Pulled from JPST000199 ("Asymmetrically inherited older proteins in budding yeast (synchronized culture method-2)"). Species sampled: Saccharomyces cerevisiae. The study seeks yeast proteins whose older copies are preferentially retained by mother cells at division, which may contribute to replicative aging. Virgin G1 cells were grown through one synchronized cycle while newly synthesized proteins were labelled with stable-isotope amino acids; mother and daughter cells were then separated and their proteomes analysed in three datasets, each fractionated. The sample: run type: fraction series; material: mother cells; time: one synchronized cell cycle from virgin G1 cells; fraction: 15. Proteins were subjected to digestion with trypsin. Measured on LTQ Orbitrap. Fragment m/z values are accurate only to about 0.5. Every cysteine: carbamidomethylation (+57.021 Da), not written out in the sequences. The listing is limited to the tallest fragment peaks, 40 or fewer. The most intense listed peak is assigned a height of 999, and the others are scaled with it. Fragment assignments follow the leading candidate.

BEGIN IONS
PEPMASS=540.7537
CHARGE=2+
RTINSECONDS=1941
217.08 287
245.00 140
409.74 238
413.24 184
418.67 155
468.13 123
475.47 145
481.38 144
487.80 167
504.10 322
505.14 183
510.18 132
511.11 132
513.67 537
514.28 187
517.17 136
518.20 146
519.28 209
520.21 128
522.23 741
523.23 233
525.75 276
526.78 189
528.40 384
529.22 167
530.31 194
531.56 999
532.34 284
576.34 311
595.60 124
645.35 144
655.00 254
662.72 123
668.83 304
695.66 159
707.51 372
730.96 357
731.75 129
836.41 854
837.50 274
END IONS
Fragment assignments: 413.24 (y3), 576.34 (y4), 707.51 (y5), 836.41 (y6), 418.67 (y6(2+)), 475.47 (y7(2+)), 217.08 (a2), 531.56 (p-H2O(2+)), 837.50 (y6 iso1)
First choice: MIEMYTHR
Conf.: confident, 99%
Intensity explained: 34%
Source protein: Protein DML1 (DML1, Q03652)
Location: 391-398
Protein's organism: Saccharomyces cerevisiae
Measured neutral mass: 1079.493 Da